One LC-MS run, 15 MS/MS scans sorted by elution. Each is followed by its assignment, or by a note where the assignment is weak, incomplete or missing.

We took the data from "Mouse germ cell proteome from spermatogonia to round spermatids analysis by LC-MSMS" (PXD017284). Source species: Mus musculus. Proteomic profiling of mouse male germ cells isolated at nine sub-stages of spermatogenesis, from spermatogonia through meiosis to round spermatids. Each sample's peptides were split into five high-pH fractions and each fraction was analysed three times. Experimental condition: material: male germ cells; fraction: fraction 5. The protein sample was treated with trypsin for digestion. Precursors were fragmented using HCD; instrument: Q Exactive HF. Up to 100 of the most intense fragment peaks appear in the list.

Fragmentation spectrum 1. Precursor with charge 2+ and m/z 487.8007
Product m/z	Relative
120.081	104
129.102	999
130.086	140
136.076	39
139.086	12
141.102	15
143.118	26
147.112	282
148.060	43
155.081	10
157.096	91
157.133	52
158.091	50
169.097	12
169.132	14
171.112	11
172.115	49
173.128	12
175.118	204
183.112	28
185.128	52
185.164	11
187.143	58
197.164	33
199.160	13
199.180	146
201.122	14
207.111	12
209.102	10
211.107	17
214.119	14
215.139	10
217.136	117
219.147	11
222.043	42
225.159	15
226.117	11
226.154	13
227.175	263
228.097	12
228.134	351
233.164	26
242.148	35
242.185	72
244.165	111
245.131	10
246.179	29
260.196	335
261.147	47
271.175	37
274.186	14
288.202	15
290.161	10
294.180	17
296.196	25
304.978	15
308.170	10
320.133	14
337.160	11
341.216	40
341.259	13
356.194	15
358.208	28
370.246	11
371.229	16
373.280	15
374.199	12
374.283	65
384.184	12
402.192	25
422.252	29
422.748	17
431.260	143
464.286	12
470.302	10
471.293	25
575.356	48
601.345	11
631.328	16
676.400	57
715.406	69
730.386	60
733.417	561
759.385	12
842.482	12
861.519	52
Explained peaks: 175.118 [y1], 288.202 [y2], 575.356 [y5], 676.400 [y6], 733.417 [y7], 861.519 [y8], 431.260 [y8^2], 242.185 [b2], 158.091 [y1-NH3], 271.175 [y2-NH3], 358.208 [y3-NH3], 470.302 [y4-H2O], 471.293 [y4-NH3], 715.406 [y7-H2O], 422.252 [y8-H2O^2], 422.748 [y8-NH3^2], 225.159 [b2-NH3]
Proposed sequence: IKGTSLSIR (fairly high, 95%)
Elemental formula: C42H79N13O13
Cleavages seen: 6 of 8

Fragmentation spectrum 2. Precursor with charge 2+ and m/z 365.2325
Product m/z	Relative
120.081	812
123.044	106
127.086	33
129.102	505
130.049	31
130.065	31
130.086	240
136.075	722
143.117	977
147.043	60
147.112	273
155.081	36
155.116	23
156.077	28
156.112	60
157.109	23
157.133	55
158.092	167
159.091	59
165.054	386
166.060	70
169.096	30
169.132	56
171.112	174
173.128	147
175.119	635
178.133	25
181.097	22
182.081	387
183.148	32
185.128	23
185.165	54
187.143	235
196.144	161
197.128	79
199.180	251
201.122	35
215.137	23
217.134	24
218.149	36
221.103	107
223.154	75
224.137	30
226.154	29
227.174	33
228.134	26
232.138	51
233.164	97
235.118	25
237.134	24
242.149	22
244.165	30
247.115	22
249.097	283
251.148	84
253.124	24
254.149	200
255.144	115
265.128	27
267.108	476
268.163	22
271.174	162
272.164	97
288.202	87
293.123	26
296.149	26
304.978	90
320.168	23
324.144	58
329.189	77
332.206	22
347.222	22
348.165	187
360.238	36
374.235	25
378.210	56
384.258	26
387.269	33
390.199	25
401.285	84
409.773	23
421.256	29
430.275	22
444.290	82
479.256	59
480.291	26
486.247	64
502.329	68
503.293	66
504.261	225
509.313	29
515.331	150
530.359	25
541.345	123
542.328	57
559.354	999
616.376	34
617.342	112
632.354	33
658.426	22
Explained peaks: 175.119 [y1], 288.202 [y2], 401.285 [y3], 502.329 [y4], 559.354 [y5], 658.426 [y6], 171.112 [b2], 228.134 [b3], 157.109 [y1-H2O], 158.092 [y1-NH3], 271.174 [y2-NH3], 384.258 [y3-NH3], 541.345 [y5-H2O], 542.328 [y5-NH3], 143.117 [a2]
Proposed sequence: AVGTLLR (fairly high, 95%)
Elemental formula: C32H60N10O9
Cleavages seen: 6 of 6

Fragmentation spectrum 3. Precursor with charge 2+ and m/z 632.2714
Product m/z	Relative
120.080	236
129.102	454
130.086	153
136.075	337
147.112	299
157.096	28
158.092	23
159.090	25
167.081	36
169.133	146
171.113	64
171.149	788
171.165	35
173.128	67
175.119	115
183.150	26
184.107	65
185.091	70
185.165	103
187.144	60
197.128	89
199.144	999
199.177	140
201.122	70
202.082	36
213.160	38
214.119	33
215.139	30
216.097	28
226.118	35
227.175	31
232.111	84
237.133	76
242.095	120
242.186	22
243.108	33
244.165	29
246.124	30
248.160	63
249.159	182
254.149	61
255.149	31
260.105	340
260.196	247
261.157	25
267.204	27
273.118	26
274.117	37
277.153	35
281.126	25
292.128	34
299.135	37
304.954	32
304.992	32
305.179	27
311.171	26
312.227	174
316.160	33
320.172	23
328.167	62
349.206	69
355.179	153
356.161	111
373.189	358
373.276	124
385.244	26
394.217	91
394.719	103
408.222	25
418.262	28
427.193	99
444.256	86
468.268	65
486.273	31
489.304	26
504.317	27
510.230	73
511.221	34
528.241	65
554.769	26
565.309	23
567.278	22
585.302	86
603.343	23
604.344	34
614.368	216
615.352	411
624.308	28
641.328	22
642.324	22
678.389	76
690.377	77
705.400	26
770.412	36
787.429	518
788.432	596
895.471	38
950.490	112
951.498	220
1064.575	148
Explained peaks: none made
Proposed sequence: no confident match

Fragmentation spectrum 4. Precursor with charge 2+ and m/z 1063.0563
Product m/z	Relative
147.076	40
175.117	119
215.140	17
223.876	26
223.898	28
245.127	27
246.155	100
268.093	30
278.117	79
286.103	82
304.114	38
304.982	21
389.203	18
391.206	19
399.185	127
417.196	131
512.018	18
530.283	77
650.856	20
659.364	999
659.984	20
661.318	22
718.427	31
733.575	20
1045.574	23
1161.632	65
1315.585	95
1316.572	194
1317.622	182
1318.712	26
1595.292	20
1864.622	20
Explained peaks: none made
Proposed sequence: not identified

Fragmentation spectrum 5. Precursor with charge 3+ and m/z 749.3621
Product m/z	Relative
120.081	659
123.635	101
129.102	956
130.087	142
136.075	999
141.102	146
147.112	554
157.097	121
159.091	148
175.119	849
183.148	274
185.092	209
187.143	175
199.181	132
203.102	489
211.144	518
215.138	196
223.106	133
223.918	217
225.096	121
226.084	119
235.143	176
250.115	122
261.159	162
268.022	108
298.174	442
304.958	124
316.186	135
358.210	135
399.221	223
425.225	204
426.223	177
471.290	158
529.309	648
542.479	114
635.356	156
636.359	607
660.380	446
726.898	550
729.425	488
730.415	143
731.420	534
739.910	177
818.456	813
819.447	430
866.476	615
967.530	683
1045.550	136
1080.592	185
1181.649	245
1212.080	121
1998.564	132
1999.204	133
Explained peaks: none made
Proposed sequence: no reliable match

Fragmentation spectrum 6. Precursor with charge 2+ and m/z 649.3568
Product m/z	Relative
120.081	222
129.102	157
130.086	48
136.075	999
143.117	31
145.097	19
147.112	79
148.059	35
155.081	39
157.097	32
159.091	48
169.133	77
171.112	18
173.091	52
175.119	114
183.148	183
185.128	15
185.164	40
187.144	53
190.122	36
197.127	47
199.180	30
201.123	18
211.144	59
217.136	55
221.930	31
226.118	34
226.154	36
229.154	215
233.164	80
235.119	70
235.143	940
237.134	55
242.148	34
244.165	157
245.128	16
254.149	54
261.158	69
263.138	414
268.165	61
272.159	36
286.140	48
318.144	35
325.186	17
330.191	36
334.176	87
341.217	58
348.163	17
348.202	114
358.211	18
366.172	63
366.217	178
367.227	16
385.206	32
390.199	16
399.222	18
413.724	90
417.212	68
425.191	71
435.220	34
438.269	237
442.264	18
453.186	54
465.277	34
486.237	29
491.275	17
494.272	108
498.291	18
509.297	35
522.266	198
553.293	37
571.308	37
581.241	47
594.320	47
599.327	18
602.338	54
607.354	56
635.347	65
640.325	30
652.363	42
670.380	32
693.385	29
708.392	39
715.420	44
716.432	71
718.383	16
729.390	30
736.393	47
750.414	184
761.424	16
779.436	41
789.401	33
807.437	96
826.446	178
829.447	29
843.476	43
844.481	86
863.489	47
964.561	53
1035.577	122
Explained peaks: none made
Proposed sequence: no confident match

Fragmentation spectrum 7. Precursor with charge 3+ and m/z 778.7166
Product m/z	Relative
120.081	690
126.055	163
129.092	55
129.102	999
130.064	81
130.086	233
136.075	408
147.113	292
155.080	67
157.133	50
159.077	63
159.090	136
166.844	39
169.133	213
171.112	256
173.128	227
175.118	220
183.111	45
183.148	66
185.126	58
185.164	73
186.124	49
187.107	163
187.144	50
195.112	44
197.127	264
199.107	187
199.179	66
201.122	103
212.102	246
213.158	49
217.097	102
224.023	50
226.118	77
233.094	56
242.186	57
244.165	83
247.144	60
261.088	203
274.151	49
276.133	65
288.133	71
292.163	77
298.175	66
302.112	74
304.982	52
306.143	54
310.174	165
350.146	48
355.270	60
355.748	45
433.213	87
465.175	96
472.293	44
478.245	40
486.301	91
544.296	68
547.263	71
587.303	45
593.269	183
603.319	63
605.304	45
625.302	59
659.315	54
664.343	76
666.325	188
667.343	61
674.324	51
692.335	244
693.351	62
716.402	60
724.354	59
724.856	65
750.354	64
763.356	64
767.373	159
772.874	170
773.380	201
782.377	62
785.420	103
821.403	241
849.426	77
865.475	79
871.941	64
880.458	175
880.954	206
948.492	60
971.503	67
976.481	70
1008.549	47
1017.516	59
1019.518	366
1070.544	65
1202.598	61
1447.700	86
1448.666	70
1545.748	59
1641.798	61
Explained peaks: none made
Proposed sequence: no peptide assigned

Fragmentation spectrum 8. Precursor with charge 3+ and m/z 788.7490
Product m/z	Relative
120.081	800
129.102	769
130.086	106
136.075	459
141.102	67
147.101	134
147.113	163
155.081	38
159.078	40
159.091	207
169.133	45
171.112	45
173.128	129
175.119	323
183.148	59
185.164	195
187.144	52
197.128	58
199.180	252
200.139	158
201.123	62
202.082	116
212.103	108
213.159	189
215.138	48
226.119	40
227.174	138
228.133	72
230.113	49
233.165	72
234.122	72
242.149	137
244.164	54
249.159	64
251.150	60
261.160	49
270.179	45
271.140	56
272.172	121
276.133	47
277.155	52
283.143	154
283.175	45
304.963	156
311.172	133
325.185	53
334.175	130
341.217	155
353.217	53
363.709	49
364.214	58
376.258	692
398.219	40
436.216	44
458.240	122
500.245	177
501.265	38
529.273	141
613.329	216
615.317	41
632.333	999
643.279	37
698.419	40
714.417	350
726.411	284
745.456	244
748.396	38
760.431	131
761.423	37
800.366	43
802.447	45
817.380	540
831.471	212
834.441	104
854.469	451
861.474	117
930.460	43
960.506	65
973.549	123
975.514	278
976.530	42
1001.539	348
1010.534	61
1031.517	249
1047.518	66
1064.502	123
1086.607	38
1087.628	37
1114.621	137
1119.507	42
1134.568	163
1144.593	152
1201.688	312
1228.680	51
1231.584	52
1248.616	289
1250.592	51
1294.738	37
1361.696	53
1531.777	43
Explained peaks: none made
Proposed sequence: none found

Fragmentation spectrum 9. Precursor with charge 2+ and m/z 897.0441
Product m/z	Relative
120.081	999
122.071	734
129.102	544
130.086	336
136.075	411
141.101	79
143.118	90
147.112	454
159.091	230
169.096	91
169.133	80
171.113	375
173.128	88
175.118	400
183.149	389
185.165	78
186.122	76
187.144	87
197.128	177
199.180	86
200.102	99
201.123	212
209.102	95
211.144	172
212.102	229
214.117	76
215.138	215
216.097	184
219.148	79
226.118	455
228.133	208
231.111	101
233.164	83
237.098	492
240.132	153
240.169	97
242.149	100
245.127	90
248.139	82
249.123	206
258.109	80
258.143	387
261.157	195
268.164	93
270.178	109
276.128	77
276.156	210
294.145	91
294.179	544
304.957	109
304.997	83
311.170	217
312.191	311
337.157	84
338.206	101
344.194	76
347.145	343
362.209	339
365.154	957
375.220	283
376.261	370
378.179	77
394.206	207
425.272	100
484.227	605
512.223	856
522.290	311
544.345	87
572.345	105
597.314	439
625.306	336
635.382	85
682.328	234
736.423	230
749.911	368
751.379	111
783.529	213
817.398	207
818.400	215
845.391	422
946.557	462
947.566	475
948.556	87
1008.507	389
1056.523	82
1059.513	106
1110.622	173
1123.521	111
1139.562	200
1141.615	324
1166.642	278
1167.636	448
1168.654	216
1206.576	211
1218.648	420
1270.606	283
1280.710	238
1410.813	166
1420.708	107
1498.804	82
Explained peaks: none made
Proposed sequence: no reliable match

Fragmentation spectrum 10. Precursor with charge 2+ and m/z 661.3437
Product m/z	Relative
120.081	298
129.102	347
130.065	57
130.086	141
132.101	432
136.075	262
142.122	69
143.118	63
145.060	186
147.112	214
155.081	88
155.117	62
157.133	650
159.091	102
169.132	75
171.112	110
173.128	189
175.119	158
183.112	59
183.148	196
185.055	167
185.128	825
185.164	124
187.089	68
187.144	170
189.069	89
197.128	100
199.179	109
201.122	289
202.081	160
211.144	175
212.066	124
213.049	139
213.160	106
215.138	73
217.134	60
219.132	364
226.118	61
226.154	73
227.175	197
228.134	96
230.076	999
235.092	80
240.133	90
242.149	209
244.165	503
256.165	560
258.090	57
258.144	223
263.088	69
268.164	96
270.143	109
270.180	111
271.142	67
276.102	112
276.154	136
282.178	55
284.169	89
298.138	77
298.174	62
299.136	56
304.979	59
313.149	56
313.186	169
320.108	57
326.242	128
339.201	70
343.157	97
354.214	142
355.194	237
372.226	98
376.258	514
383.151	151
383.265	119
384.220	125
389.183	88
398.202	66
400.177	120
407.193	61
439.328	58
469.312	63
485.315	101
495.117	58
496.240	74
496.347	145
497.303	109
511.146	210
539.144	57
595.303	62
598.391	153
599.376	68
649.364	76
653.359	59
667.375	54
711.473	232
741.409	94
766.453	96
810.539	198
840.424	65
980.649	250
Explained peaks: none made
Proposed sequence: none found
Some peaks fit a peptide that may have been co-isolated: DNIGLVLLLQPK (2+), giving 147.112 [y1], 230.076 [b2], 244.165 [y2], 372.226 [y3], 598.391 [y5], 711.473 [y6], 810.539 [y7], 980.649 [y9]

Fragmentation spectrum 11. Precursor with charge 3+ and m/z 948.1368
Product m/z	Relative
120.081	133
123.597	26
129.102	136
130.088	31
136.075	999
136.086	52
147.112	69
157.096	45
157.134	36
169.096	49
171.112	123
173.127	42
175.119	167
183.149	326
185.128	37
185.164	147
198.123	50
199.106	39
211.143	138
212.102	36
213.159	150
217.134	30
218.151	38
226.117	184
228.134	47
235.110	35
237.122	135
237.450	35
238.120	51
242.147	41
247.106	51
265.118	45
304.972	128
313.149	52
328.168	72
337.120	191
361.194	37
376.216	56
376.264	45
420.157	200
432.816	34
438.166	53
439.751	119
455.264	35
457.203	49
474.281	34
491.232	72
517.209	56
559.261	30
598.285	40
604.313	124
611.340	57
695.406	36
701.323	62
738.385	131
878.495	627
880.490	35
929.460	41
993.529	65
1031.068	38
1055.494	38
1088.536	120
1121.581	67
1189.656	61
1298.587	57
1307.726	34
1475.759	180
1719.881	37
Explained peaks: none made
Proposed sequence: no confident match

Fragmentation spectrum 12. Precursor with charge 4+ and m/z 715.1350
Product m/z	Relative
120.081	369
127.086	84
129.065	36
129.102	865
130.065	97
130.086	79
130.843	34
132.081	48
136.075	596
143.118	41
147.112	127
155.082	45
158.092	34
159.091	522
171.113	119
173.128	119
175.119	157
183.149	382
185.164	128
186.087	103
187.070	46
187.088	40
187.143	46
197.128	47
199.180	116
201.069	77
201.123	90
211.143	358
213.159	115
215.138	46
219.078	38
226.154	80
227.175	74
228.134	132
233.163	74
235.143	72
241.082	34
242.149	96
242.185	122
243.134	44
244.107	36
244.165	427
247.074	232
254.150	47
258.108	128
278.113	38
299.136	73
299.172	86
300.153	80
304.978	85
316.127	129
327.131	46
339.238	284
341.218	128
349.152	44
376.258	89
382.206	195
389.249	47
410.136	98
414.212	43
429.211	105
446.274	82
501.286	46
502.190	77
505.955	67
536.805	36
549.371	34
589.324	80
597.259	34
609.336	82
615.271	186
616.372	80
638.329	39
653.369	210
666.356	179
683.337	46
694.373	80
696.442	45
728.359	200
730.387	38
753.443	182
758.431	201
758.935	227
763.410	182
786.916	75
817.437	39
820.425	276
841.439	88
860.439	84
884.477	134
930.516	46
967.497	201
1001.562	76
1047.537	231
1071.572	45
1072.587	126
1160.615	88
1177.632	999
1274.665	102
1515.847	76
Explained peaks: none made
Proposed sequence: no reliable match

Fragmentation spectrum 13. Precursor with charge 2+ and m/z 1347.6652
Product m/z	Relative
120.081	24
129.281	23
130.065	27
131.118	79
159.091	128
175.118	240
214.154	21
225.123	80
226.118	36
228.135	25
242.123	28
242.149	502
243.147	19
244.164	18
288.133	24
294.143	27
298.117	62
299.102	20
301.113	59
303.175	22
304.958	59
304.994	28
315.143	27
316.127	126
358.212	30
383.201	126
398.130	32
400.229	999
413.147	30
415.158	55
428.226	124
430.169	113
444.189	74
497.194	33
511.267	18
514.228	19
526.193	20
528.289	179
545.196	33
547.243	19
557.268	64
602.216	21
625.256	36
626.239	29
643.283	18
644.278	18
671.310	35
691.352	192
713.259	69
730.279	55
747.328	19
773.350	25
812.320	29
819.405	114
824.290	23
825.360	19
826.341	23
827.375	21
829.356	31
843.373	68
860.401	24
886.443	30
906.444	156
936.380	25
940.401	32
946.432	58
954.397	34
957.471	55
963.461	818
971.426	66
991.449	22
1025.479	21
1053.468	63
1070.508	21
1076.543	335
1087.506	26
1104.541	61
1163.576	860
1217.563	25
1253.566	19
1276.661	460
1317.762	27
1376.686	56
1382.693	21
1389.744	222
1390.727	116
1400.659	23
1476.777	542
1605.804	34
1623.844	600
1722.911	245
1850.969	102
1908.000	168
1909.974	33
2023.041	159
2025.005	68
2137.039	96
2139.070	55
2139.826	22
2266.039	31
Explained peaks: none made
Proposed sequence: unassigned

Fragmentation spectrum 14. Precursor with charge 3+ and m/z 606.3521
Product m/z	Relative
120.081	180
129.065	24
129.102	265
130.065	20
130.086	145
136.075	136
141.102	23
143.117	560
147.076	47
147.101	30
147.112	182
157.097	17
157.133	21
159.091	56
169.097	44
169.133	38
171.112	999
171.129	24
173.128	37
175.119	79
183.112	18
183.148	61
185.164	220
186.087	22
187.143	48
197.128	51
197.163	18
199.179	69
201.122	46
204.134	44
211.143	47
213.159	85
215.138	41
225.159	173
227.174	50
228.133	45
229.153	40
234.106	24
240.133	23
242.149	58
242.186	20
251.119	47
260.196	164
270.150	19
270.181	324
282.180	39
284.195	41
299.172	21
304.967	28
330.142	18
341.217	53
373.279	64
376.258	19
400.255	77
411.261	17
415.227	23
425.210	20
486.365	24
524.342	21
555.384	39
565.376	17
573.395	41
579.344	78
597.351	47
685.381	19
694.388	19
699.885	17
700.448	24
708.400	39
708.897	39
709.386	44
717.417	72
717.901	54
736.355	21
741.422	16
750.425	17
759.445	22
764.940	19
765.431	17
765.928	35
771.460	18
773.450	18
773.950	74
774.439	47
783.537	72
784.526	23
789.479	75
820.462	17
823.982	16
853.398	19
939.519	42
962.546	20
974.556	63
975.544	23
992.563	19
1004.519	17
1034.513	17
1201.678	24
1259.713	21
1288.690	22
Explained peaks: 147.112 [y1], 260.196 [y2], 373.279 [y3], 187.143 [y3^2], 486.365 [y4], 242.149 [b2], 129.102 [y1-H2O], 130.086 [y1-NH3], 242.186 [y2-H2O], 120.081 [immonium F]
Proposed sequence: QINKRASGQAFELILK as its M+1 isotope (very low, 30%); else GIVAAAHPSLALSLGGRAR (very low, 20%)
Different peptides fit this precursor.

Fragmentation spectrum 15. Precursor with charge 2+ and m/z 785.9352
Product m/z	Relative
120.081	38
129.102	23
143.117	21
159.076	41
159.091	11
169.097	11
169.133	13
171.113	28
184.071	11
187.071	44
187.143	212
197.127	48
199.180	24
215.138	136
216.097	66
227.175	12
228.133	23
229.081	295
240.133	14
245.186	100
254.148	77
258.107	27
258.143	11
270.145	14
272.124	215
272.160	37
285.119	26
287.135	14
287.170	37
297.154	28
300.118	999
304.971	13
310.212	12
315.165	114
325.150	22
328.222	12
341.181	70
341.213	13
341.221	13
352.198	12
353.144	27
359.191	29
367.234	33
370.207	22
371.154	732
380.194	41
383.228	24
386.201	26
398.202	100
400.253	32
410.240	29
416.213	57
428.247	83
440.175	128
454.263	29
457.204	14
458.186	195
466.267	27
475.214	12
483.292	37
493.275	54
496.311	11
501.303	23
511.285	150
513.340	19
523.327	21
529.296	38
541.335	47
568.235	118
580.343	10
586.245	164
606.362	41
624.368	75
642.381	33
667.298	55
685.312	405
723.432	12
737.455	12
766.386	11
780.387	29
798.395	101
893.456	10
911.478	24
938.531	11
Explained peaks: none made
Proposed sequence: none found